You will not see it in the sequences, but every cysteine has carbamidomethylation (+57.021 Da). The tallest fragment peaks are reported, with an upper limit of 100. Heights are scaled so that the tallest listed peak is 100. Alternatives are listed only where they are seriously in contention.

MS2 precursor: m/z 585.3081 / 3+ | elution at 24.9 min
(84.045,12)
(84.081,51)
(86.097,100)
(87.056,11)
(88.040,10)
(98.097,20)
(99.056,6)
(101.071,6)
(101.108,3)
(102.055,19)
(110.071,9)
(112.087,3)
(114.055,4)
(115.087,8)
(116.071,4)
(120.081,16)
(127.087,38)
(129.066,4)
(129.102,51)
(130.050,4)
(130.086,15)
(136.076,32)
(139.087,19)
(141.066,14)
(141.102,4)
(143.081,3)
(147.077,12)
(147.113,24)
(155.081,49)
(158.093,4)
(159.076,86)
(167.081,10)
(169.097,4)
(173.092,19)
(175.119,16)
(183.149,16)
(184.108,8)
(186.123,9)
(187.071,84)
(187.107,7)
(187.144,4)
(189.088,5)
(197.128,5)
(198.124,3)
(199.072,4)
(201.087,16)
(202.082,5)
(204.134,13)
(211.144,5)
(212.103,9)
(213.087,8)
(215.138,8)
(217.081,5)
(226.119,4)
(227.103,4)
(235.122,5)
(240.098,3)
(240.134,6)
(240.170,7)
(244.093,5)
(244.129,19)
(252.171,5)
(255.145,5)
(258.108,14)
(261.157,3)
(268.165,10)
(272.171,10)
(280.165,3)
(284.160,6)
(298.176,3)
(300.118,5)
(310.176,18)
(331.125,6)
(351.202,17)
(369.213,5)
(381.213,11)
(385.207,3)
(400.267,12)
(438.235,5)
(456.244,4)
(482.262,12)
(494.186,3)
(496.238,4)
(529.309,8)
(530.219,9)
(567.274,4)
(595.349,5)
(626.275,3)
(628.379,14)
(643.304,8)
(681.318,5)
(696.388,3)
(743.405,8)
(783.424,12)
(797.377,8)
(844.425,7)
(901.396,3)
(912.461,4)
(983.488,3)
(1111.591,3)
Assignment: KGDNDLPGLTDVEKPR, secure
Molecular formula: C74H124N22O27 | Calculated monoisotopic mass: 1752.9006 Da | Bond coverage: 10 of 15 | Measured neutral mass: 1752.902 Da
Fragment matches:
* 84.045 = E-H2O immonium
* 84.081 = K-NH3 immonium
* 86.097 = L/I immonium
* 87.056 = N immonium
* 88.040 = D immonium
* 101.108 = a1
* 102.055 = E immonium
* 112.087 = R-NH3 immonium
* 158.093 = y1-NH3
* 169.097 = b2-NH3
* 175.119 = y1
* 186.123 = b2
* 255.145 = y2-NH3
* 272.171 = y2
* 400.267 = y3
* 529.309 = y4
* 530.219 = b5
* 626.275 = b6-NH3
* 628.379 = y5
* 643.304 = b6
* 743.405 = y6
* 797.377 = b8
Another precursor seems to contribute: DAAESTLTAYK (2+, m/z 585.29): y1 147.113, b2 187.071, b3 258.108, y2 310.176, y3 381.213, y4 482.262, y6 696.388, y7 783.424, y8 912.461

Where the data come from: Digested with trypsin. The fragmentation method was HCD.